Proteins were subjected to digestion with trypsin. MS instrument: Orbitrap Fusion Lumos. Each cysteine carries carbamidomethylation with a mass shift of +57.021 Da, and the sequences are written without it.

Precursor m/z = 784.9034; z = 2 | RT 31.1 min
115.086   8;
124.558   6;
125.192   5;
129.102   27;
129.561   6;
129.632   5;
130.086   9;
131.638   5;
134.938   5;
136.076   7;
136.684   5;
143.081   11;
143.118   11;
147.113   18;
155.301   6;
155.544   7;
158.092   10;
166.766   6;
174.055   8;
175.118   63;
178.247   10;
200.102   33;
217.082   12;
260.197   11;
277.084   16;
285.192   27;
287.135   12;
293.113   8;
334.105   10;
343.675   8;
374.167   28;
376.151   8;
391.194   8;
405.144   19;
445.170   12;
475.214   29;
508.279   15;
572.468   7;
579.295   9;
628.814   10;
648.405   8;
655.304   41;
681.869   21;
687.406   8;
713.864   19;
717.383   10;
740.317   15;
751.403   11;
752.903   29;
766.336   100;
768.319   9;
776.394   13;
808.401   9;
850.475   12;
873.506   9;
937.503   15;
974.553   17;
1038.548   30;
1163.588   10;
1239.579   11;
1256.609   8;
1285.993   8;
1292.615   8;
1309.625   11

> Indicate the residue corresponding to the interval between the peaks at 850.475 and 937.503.
The spacing of 87.028 matches serine (S), whose residue mass is 87.032.

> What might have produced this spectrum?
* AAGLW[Dioxidation]TSVKDM[Oxidation]TIK (prob. 0.90)

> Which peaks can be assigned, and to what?
m/z 115.09: a2
m/z 129.10: y1-H2O
m/z 130.09: y1-NH3
m/z 143.08: b2
m/z 147.11: y1
m/z 200.10: b3
m/z 260.20: y2
m/z 508.28: y4
m/z 628.81: y10²⁺
m/z 655.30: b12²⁺
m/z 681.87: y12-CH4SO²⁺
m/z 687.41: y6-CH4SO
m/z 713.86: y12²⁺
m/z 751.40: y6
m/z 752.90: p-CH4SO²⁺
m/z 776.39: p-NH3²⁺
m/z 850.48: y7
m/z 873.51: y8-CH4SO
m/z 937.50: y8
m/z 974.55: y9-CH4SO
m/z 1038.55: y9
m/z 1239.58: y10-NH3
m/z 1256.61: y10
m/z 1309.63: b12